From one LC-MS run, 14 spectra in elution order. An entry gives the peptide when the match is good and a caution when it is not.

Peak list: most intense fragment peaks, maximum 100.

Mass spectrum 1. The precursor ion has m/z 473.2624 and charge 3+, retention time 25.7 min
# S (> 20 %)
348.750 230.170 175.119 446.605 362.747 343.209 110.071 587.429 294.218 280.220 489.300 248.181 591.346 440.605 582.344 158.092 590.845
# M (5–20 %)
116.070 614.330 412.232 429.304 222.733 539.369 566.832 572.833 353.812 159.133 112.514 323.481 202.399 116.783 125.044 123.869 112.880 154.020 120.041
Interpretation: [+229.1629]-K[+229.1629]HPSS[+79.9663]PAR (high)
Precursor mass error: +0.7 ppm
Explained intensity: 47%
Bonds covered: 4 of 7
Protein's organism: Homo sapiens
Observed mass: 1416.765 Da
Ion assignments: imm. H 110.071; y_1-17 158.092; y_1 175.119; cleaved tag 230.170; b_1^2+ 294.218; y_3 343.209; b_2^2+ 362.747; y_4-98 412.232; parent-98^3+ 440.605; b_5-98^2+ 489.300; b_1 587.429

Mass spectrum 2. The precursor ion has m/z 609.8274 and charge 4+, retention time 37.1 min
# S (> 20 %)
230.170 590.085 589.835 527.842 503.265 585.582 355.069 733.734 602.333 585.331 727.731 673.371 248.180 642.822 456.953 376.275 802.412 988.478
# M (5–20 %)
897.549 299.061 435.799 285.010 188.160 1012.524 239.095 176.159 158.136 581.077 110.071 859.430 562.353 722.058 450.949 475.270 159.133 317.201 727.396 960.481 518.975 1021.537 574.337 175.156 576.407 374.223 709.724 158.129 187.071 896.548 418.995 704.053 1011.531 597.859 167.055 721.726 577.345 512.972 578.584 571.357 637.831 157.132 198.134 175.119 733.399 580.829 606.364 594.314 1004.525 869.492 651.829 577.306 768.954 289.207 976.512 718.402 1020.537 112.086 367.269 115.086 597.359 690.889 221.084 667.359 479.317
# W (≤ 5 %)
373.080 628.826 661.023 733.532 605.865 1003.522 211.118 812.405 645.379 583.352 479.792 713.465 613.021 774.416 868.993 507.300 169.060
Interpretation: [+229.1629]-SGEVAEGEARS[+79.9663]PSHK[+229.1629]K[+229.1629] (very high)
Precursor mass error: +1.1 ppm
Explained intensity: 43%
Bonds covered: 13 of 15
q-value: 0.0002
Protein's organism: Homo sapiens
Observed mass: 2435.280 Da
Ion assignments: imm. H 110.071; imm. R-17 112.086; cleaved tag 230.170; a_1 289.207; b_1 317.201; y_2^2+ 367.269; b_2 374.223; y_1 376.275; y_3^2+ 435.799; a_3 475.270; y_4^2+ 479.317; b_3 503.265; y_5^2+ 527.842; y_6-98^2+ 562.353; a_4 574.337; parent-98^4+ 585.331; parent-98^4+ M+1 585.582; b_4 602.333; b_11-98^2+ 642.822; a_5 645.379; b_5 673.371; y_2 733.532; y_10-98^2+ 768.954; a_6 774.416; b_6 802.412; b_7 859.430; y_12-98^2+ 868.993; y_12-98^2+ M+1 869.492; a_8 960.481; b_8 988.478

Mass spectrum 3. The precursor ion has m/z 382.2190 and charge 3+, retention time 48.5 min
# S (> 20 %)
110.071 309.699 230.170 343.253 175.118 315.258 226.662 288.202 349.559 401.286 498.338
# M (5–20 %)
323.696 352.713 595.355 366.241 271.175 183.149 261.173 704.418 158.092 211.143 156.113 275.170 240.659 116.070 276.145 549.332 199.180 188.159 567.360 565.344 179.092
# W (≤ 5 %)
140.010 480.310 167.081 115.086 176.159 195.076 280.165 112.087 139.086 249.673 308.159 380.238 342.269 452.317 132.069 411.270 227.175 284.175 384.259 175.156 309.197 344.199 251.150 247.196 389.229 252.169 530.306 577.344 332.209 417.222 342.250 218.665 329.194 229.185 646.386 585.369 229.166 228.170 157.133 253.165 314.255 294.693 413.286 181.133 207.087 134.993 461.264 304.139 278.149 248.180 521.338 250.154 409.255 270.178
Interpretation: [+229.1629]-IHS[+79.9663]PIIR (very high)
Precursor mass error: -1.5 ppm
Explained intensity: 66%
Bonds covered: 6 of 6
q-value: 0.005
Protein's organism: Homo sapiens
Observed mass: 1143.635 Da
Ion assignments: imm. H 110.071; imm. R-17 112.087; y_1-17 158.092; y_1 175.118; PI-28 internal 183.149; II-28 internal 199.180; PI internal 211.143; II internal 227.175; cleaved tag 230.170; b_2^2+ 240.659; y_4^2+ 249.673; y_2-17 271.175; b_3-98^2+ 275.170; y_2 288.202; a_1 315.258; b_4-98^2+ 323.696; b_1 343.253; parent-98^3+ 349.559; y_6-98^2+ 352.713; b_5-98^2+ 380.238; y_3-17 384.259; y_3 401.286; a_2 452.317; b_2 480.310; y_4 498.338; b_3-98 549.332; y_5-98 567.360; b_4-98 646.386; y_6-98 704.418

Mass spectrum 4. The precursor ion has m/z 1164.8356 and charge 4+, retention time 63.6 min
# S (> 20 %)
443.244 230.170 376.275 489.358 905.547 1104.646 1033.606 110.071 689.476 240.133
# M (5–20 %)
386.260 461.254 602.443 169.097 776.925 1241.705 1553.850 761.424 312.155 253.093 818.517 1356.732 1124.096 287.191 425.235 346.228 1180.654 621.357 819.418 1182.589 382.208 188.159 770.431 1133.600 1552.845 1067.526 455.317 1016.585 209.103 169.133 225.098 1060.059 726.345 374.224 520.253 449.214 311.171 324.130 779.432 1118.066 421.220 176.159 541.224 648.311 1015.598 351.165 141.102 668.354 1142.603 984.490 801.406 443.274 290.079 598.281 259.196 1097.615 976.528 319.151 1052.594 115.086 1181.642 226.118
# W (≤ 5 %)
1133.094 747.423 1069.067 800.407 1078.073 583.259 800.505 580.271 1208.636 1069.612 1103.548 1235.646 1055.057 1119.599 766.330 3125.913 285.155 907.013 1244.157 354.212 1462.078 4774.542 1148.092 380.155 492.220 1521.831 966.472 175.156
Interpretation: [+229.1629]-GSSPQNT[+79.9663]TTPK[+229.1629]PSVEGQQPAAAAAC[+57.0215]EPVDHAQSESILK[+229.1629] (very low); else [+229.1629]-GSSPQNTTT[+79.9663]PK[+229.1629]PSVEGQQPAAAAAC[+57.0215]EPVDHAQSESILK[+229.1629] (very low); else [+229.1629]-GSS[+79.9663]PQNTTTPK[+229.1629]PSVEGQQPAAAAAC[+57.0215]EPVDHAQSESILK[+229.1629] (very low); else [+229.1629]-GSSPQNTT[+79.9663]TPK[+229.1629]PSVEGQQPAAAAAC[+57.0215]EPVDHAQSESILK[+229.1629] (very low)
The doubt is over which residue is modified.
Protein's organism: Homo sapiens
Observed mass: 4655.313 Da
Ion assignments for the first candidate: imm. H 110.071; PA-28 internal 141.102; PA internal 169.097; HA internal 209.103; DH-28 internal 225.098; PQ internal 226.118; cleaved tag 230.170; PAA internal 240.133; DH internal 253.093; a_1 259.196; AAAA internal 285.155; b_1 287.191; C[+57.0215]E internal 290.079; PAAA internal 311.171; PVD internal 312.155; DHA internal 324.130; a_2 346.228; b_2 374.224; y_1 376.275; PAAAA internal 382.208; b_3-18 443.244; PVDH internal 449.214; PK[+229.1629] internal 455.317; b_3 461.254; y_2 489.358; PVDHA internal 520.253; PSVEGQ internal 598.281; y_3 602.443; y_9^2+ 621.357; PVDHAQ internal 648.311; b_5-18 668.354; y_4 689.476; b_11-98^2+ 770.431; y_12^2+ 776.925; b_6 800.407; y_5-18 800.505; y_5 818.517; b_11^2+ 819.418; y_6 905.547; b_15-98^2+ 976.528; b_8-98 984.490; y_7-18 1015.598; y_7-17 1016.585; y_7 1033.606; b_17-98^2+ 1069.067; y_8 1104.646; b_18-98^2+ 1133.094; b_18-98^2+ M+1 1133.600; b_10-98 1182.589; y_9 1241.705; y_10 1356.732; y_12 1552.845; y_12 M+1 1553.850

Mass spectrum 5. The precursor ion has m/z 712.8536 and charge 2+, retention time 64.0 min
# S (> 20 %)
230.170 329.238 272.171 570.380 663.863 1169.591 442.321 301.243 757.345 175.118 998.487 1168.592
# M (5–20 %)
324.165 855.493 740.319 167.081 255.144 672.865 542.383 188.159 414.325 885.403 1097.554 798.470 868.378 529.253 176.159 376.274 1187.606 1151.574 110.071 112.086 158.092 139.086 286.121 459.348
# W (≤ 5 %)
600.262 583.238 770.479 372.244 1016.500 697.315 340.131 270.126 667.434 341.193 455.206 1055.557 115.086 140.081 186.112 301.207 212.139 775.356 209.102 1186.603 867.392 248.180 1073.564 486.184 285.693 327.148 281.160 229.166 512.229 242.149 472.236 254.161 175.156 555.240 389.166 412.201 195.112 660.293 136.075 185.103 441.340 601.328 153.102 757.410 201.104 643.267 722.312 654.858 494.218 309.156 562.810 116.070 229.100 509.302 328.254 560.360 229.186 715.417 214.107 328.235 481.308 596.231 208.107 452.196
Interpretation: [+229.1629]-VIQPMGMS[+79.9663]PR (very high)
Precursor mass error: +0.5 ppm
Explained intensity: 64%
Bonds covered: 8 of 9
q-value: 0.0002
Protein's organism: Homo sapiens
Observed mass: 1423.693 Da
Ion assignments: imm. R-17 112.086; y_1-17 158.092; y_1 175.118; PM-28 internal 201.104; PM internal 229.100; cleaved tag 230.170; IQ internal 242.149; y_2-18 254.161; y_2-17 255.144; y_2 272.171; PMG internal 286.121; a_1 301.243; b_1 329.238; y_3-98 341.193; a_2 414.325; b_2 442.321; y_4-98 472.236; y_5-98 529.253; a_3 542.383; b_3 570.380; y_6-98 660.293; parent-98^2+ 663.863; b_4 667.434; y_7-98 757.345; a_5 770.479; b_5 798.470; b_6 855.493; y_8-98 885.403; y_9-98 998.487; b_8-98 1055.557

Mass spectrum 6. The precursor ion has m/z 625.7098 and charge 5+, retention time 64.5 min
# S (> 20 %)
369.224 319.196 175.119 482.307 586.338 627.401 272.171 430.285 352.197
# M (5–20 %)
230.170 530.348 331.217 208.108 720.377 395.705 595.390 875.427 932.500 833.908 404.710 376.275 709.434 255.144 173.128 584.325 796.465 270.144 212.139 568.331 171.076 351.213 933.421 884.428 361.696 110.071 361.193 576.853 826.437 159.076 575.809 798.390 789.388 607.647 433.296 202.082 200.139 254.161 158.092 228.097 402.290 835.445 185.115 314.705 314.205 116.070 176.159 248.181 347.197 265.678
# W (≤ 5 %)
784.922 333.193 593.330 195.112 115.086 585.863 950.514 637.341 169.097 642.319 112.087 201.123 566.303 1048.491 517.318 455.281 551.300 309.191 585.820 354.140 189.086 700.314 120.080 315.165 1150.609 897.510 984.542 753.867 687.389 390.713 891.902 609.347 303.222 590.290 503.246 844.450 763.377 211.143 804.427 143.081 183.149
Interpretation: [+229.1629]-TVSS[+79.9663]PPTS[+79.9663]PRPGSAATVSASTSNIIPPR (low); else [+229.1629]-TVSS[+79.9663]PPT[+79.9663]SPRPGSAATVSASTSNIIPPR (very low); else [+229.1629]-TVSS[+79.9663]PPTSPRPGS[+79.9663]AATVSASTSNIIPPR (very low)
The doubt is over which residue is modified.
Protein's organism: Homo sapiens
Observed mass: 3123.513 Da
Ion assignments for the first candidate: imm. R-17 112.087; AA-28 internal 115.086; AA internal 143.081; y_1-17 158.092; SA internal 159.076; ST-18 internal 171.076; TV-28 internal 173.128; y_1 175.119; IP-28 internal 183.149; y_3^2+ 185.115; ST internal 189.086; PP internal 195.112; TV internal 201.123; SN internal 202.082; IP internal 211.143; cleaved tag 230.170; y_2-18 254.161; y_2-17 255.144; y_2 272.171; a_1 303.222; SNI internal 315.165; b_1 331.217; y_3-18 351.213; y_3-17 352.197; y_3 369.224; a_2 402.290; b_2 430.285; y_4 482.307; b_3 517.318; PRPGSA internal 566.303; b_4-98 586.338; y_5 595.390; b_10^2+ 700.314; y_6 709.434; y_7 796.465; b_15^2+ 891.902; y_8 897.510; y_19-18^2+ 932.500; b_16-18^2+ 933.421; y_9 984.542; b_8-98 1048.491

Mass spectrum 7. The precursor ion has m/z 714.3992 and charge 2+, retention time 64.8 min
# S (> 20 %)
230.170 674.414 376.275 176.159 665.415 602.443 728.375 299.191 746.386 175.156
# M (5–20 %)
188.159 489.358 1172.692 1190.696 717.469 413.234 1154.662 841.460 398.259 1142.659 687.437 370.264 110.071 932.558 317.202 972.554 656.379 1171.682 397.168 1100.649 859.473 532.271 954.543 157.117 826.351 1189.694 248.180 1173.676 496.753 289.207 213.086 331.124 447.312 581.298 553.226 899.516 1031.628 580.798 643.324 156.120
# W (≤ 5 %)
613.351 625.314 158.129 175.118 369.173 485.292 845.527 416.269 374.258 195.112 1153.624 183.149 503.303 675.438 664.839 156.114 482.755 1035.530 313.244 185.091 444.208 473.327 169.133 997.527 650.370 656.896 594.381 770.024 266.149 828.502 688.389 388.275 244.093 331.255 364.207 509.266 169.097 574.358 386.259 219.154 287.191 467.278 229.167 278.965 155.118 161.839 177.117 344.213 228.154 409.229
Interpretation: [+229.1629]-S[+79.9663]VSQDLIK[+229.1629] (very high)
Precursor mass error: +0.0 ppm
Explained intensity: 40%
Bonds covered: 7 of 7
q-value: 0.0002
Protein's organism: Homo sapiens
Observed mass: 1426.784 Da
Ion assignments: cleaved tag 230.170; SQD internal 331.124; a_1 369.173; y_1 376.275; b_1 397.168; b_2-98 398.259; SQDL internal 444.208; b_3-98 485.292; y_2 489.358; y_3 602.443; b_4-98 613.351; parent-98^2+ 665.415; y_4 717.469; b_5-98 728.375; b_5 826.351; y_5-17 828.502; b_6-98 841.460; y_5 845.527; y_6 932.558; b_7-98 954.543; y_7 1031.628

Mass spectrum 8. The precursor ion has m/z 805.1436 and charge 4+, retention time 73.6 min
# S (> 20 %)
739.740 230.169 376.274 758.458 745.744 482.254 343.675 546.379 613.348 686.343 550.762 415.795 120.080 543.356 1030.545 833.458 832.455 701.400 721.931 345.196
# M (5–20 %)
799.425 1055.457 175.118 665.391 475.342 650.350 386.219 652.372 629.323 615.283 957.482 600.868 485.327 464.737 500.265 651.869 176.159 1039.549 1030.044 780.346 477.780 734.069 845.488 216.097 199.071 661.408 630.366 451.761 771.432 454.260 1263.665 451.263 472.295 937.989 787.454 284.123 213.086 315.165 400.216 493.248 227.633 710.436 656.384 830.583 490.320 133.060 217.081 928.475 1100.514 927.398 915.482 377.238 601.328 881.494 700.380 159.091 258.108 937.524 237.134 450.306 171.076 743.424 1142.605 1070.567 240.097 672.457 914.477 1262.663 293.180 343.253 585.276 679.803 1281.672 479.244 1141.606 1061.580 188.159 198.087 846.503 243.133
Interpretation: [+229.1629]-DHFGLEGDEESTMLEDSVS[+79.9663]PK[+229.1629]K[+229.1629] (high)
Precursor mass error: -1.7 ppm
Explained intensity: 40%
Bonds covered: 12 of 21
Protein's organism: Homo sapiens
Observed mass: 3216.545 Da
Ion assignments: imm. F 120.080; cleaved tag 230.169; b_3^2+ 315.165; b_4^2+ 343.675; b_1 345.196; y_1 376.274; b_5^2+ 400.216; y_3^2+ 415.795; y_4-98^2+ 450.306; a_2 454.260; b_6^2+ 464.737; b_2 482.254; b_7^2+ 493.248; y_6-98^2+ 543.356; b_8^2+ 550.762; y_7-98^2+ 600.868; a_3 601.328; b_9^2+ 615.283; b_3 629.323; y_8-98^2+ 665.391; b_10^2+ 679.803; b_4 686.343; y_9-98^2+ 721.931; a_5 771.432; y_10-98^2+ 787.454; b_5 799.425; y_3 830.583; y_12-98^2+ 881.494; b_6 928.475; b_8 1100.514; y_7-17 1281.672

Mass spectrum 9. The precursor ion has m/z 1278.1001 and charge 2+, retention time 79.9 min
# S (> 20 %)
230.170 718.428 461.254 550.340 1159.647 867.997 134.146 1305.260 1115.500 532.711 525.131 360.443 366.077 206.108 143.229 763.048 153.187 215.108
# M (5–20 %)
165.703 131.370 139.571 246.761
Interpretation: [+229.1629]-SGSLDDS[+79.9663]FSDFQELPASSK[+229.1629] (very low); else [+229.1629]-SGSLDDSFS[+79.9663]DFQELPASSK[+229.1629] (very low); else [+229.1629]-S[+79.9663]GSLDDSFSDFQELPASSK[+229.1629] (very low)
The doubt is over which residue is modified.
Observed mass: 2554.186 Da
Ion assignments for the first candidate: cleaved tag 230.170; b_3 461.254; y_3 550.340; y_5 718.428

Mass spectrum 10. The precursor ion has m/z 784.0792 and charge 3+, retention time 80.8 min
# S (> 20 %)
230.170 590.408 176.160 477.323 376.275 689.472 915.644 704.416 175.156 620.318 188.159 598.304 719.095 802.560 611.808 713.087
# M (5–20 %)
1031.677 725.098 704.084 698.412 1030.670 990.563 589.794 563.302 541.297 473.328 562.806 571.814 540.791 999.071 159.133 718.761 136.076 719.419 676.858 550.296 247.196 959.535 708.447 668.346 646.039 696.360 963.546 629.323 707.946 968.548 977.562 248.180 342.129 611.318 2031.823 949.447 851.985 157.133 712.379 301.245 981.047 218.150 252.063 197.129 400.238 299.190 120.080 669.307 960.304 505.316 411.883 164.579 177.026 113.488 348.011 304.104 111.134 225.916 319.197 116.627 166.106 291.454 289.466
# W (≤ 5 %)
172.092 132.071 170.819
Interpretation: [+229.1629]-S[+79.9663]TS[+79.9663]RDRLDDIIVLTK[+229.1629] (moderate); else [+229.1629]-ST[+79.9663]S[+79.9663]RDRLDDIIVLTK[+229.1629] (very low); else [+229.1629]-S[+79.9663]T[+79.9663]SRDRLDDIIVLTK[+229.1629] (very low)
The doubt is over which residue is modified.
Protein's organism: Homo sapiens
Observed mass: 2349.216 Da
Ion assignments for the first candidate: cleaved tag 230.170; y_1 376.275; b_2-98 400.238; y_2 477.323; y_3 590.408; b_9-98^2+ 669.307; y_4 689.472; y_10^2+ 707.946; y_10^2+ M+1 708.447; y_5 802.560; y_6 915.644; y_7 1030.670; y_7 M+1 1031.677

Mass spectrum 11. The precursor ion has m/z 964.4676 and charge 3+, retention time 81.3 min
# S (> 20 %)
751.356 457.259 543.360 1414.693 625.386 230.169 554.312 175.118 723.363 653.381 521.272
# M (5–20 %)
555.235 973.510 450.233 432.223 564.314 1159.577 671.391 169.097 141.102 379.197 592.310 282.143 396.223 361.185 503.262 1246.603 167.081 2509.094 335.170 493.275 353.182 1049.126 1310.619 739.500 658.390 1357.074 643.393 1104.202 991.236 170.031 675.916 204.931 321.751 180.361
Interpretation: [+229.1629]-SGT[+79.9663]PVPPPSAAAAPASGEM[+15.9949]TMDALLAR (moderate); else [+229.1629]-S[+79.9663]GTPVPPPSAAAAPASGEM[+15.9949]TMDALLAR (very low); else [+229.1629]-S[+79.9663]GTPVPPPSAAAAPASGEMTM[+15.9949]DALLAR (very low)
The doubt is over which residue is modified.
Protein's organism: Homo sapiens
Observed mass: 2890.381 Da
Ion assignments for the first candidate: AP-28 internal 141.102; AP internal 169.097; y_1 175.118; cleaved tag 230.169; PPS internal 282.143; PPSA internal 353.182; PPPS internal 379.197; PPPSA internal 450.233; b_3-98 457.259; PPPSAA internal 521.272; y_5 543.360; b_4-98 554.312; b_3 555.235; b_5-98 653.381; y_6 658.390; a_5 723.363; b_5 751.356; y_9-64 973.510; y_11-64 1159.577; y_12-64 1246.603; y_14-64 1414.693

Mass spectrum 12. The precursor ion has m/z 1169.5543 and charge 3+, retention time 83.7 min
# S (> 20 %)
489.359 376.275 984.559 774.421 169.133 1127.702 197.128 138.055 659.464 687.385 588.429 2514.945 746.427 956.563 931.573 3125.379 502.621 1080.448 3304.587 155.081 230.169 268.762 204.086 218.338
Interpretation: [+229.1629]-TLENSPISS[+79.9663]C[+57.0215]DTS[+79.9663]DTEGPVPVNSAAVLK[+229.1629] (very low); else [+229.1629]-TLENSPIS[+79.9663]S[+79.9663]C[+57.0215]DTSDTEGPVPVNSAAVLK[+229.1629] (very low); else [+229.1629]-TLENSPISS[+79.9663]C[+57.0215]DT[+79.9663]SDTEGPVPVNSAAVLK[+229.1629] (very low); else [+229.1629]-TLENSPISS[+79.9663]C[+57.0215]DTSDT[+79.9663]EGPVPVNSAAVLK[+229.1629] (very low)
The doubt is over which residue is modified.
Observed mass: 3505.641 Da
Ion assignments for the first candidate: GP internal 155.081; PV-28 internal 169.133; PV internal 197.128; cleaved tag 230.169; y_1 376.275; y_2 489.359; y_3 588.429; y_4 659.464; b_4 687.385; y_13-18^2+ 746.427; b_5 774.421; y_7 931.573; a_7 956.563; b_7 984.559; y_9 1127.702

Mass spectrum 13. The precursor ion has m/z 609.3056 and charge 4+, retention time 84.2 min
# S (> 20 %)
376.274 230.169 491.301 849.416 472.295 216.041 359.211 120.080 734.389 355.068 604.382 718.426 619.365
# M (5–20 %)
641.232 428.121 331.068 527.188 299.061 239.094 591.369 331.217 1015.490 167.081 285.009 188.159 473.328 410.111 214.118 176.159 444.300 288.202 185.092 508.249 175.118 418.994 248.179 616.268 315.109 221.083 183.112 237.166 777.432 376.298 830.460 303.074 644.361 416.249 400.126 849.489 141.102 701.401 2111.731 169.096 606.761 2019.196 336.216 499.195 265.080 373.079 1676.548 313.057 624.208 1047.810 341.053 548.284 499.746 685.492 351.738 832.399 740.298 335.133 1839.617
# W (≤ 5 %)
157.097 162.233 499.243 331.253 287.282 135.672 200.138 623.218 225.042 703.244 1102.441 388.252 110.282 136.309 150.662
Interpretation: [+229.1629]-ELFDDPS[+79.9663]YVNVQNLDK[+229.1629] (high); else [+229.1629]-ELFDDPSY[+79.9663]VNVQNLDK[+229.1629] (very low)
The doubt is over which residue is modified.
Precursor mass error: +2.6 ppm
Explained intensity: 61%
Bonds covered: 9 of 15
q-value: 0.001
Protein's organism: Homo sapiens
Observed mass: 2433.193 Da
Ion assignments for the first candidate: imm. F 120.080; VN internal 214.118; cleaved tag 230.169; S[+79.9663]Y-28 internal 303.074; S[+79.9663]Y-18 internal 313.057; S[+79.9663]Y internal 331.068; a_1 331.217; b_1 359.211; y_1 376.274; PS[+79.9663]Y-18 internal 410.111; PS[+79.9663]Y internal 428.121; a_2 444.300; b_2 472.295; y_2 491.301; PS[+79.9663]YV internal 527.188; a_3 591.369; y_3 604.382; b_3 619.365; PS[+79.9663]YVN internal 641.232; y_4-17 701.401; y_4 718.426; b_4 734.389; PS[+79.9663]YVNV internal 740.298; b_5 849.416; b_7-98 1015.490

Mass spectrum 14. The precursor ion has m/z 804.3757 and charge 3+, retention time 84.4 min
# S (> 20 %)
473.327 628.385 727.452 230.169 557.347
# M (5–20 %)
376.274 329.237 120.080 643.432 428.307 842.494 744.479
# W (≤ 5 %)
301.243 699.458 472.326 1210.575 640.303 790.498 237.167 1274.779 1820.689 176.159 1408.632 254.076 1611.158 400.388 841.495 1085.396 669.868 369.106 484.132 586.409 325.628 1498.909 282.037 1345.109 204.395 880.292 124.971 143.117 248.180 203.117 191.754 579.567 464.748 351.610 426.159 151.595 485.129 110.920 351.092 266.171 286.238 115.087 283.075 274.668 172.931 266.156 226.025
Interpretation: [+229.1629]-VVEAVNS[+79.9663]DSDS[+79.9663]EFGIPK[+229.1629] (low); else [+229.1629]-VVEAVNS[+79.9663]DS[+79.9663]DSEFGIPK[+229.1629] (very low); else [+229.1629]-VVEAVNSDS[+79.9663]DS[+79.9663]EFGIPK[+229.1629] (very low)
The doubt is over which residue is modified.
Protein's organism: Homo sapiens
Observed mass: 2410.105 Da
Ion assignments for the first candidate: imm. F 120.080; cleaved tag 230.169; y_2^2+ 237.167; a_1 301.243; b_1 329.237; y_1 376.274; b_2 428.307; y_2 473.327; b_3 557.347; y_3 586.409; b_4 628.385; y_4 643.432; a_5 699.458; b_5 727.452; y_5 790.498; b_6 841.495

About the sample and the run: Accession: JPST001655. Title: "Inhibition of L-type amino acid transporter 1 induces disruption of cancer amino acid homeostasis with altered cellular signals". The sample under study is from Homo sapiens. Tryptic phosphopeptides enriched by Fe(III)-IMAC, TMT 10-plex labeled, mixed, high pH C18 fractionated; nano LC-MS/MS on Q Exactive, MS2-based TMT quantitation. Experimental condition: material: biliary tract cancer cells; strain: KKU-100; time: 30 min; extract: Fe(III)-IMAC phosphopeptide enrichment. Proteins were cut into peptides with trypsin. Tandem mass spectra were obtained on Q Exactive.